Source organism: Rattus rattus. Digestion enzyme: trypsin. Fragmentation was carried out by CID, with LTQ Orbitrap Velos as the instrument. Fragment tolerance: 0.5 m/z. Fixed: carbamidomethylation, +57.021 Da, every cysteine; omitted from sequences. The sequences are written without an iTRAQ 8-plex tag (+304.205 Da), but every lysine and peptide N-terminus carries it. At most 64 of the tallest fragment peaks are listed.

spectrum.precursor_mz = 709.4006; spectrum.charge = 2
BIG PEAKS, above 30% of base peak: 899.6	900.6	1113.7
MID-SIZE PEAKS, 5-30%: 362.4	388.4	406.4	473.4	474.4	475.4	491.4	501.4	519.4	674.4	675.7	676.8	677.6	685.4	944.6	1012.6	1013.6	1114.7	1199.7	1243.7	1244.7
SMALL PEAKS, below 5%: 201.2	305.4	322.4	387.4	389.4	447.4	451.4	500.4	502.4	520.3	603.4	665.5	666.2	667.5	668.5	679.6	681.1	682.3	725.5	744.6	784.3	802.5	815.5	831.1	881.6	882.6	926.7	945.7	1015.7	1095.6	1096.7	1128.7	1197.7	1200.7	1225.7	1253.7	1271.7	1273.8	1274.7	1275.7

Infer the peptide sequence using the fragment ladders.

The precursor ion (m/z 709.4006, charge 2+) has a neutral mass of 1416.787 Da.

y-ion ladder, read starting at the C-terminus, from H2O plus a proton (19.018):
y? 474.4: +455.4 = an unassigned stretch
y? 603.4: +129.0 = E
y? 674.4: +71.0 = A
y? 802.5: +128.1 = Q
y? 899.6: +97.1 = P
y? 1012.6: +113.0 = L/I
Gap between the last y ion and the whole peptide (MH+): 405.2 = T with the terminal +304.21

b ladder from the N-terminus, baseline proton = 1.007:
b1 406.4: +405.4 = T with the terminal +304.21
b2 519.4: +113.0 = L/I
b4 744.6: +225.2 = a gap, perhaps P + Q
b5 815.5: +70.9 = A
b6 944.6: +129.1 = E
b7 1015.7: +71.1 = A
b8 1128.7: +113.0 = L/I
b9 1243.7: +115.0 = D
Subtracting water and the last b ion from MH+: 156.1 = R

Sequence matched: TLPQAEALDR (theoretical mass 1416.788 Da). The masses do not tell L from I, so that choice is not read from the ladders.

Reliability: 0.99
Peak labels: b1 (406.4); y4 (474.4); y4 isotope (475.4); a2 (491.4); b2-H2O (501.4); b2 (519.4); b2 isotope (520.3); y5 (603.4); y6 (674.4); b4 (744.6); y7 (802.5); b5 (815.5); y8-H2O (881.6); y8 (899.6); y8 isotope (900.6); b6-H2O (926.7); b6 (944.6); b6 isotope (945.7); y9 (1012.6); y9 isotope (1013.6); b7 (1015.7); b8 (1128.7); b9-H2O (1225.7); b9 (1243.7); b9 isotope (1244.7)